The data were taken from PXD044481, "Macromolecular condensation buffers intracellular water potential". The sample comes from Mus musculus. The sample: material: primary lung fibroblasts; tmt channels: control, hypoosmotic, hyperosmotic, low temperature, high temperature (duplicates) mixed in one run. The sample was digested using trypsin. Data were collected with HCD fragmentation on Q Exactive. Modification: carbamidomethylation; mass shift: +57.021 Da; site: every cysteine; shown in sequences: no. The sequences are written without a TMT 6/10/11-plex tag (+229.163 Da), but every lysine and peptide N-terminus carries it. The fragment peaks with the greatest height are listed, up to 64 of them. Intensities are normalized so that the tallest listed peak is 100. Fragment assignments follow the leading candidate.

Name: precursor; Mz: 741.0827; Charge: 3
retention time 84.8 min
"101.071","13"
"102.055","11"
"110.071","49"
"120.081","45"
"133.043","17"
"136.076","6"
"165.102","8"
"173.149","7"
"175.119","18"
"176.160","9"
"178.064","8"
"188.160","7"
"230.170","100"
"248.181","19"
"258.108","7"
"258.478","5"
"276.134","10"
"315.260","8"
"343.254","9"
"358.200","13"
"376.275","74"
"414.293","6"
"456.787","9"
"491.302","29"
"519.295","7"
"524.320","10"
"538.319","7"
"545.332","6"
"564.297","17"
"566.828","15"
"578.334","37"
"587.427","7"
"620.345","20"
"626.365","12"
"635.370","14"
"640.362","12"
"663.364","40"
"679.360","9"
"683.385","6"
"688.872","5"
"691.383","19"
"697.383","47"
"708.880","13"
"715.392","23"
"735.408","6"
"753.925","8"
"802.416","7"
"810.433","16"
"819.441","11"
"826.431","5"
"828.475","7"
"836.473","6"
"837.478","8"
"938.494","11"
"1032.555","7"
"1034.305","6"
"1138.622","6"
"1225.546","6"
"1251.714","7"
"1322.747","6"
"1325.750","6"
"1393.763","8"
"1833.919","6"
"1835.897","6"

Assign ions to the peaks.
y1 376.275
y2 491.302
y3 578.334
y4 715.392
y4++ 358.200
y5 828.475
b1 587.427
b5++ 456.787
b6++ 538.319
b7++ 566.828
b8++ 640.362
b9 1393.763
b9++ 697.383
b10++ 753.925
b9-NH3++ 688.872
parent-NH3+++ 735.408
imm(H) 110.071
imm(F) 120.081
imm(Y) 136.076
whole tag 230.170

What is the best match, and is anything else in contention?
1. KGPNGYGFNLHSDK (firm)

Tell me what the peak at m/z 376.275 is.
That peak, m/z 376.275, is y1: the last residue (K), charge 1+.

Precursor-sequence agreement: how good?
The computed m/z is 741.0826; the error is therefore +0.1 ppm.

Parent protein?
Na(+)/H(+) exchange regulatory cofactor NHE-RF1 (Nherf1, P70441), residues 154 to 167.

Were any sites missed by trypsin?
1, after K1.